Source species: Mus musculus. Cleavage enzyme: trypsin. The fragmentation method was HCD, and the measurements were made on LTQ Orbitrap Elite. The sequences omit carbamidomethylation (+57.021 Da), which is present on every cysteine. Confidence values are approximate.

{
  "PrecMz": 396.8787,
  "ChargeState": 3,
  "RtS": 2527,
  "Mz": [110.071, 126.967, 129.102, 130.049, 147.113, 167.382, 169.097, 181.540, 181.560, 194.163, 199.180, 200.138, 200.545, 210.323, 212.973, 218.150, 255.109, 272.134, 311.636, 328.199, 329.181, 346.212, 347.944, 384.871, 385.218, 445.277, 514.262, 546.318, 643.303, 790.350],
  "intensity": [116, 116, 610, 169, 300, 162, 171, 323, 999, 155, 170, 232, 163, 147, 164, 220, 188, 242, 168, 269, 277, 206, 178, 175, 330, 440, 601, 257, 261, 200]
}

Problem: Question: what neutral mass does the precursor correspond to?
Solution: 1187.614 Da = 3 × (m/z − 1.00728).

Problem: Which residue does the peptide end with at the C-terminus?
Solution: Residue: lysine (K).

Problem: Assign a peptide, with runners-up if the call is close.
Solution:
1. DRLEETVQAK (confidence 0.99)

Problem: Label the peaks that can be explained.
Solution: 147.113 y1+, 218.150 y2+, 346.212 y3+, 445.277 y4+, 546.318 y5+, 272.134 b2+, 385.218 b3+, 514.262 b4+, 643.303 b5+, 129.102 y1-H2O+, 200.138 y2-H2O+, 328.199 y3-H2O+, 329.181 y3-NH3+, 255.109 b2-NH3+

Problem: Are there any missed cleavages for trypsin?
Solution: It contains 1, located after R2.

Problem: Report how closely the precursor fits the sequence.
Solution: We calculate m/z 396.8788, so the error is -0.3 ppm.

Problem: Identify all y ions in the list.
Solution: y1, y2, y3, y4 and y5.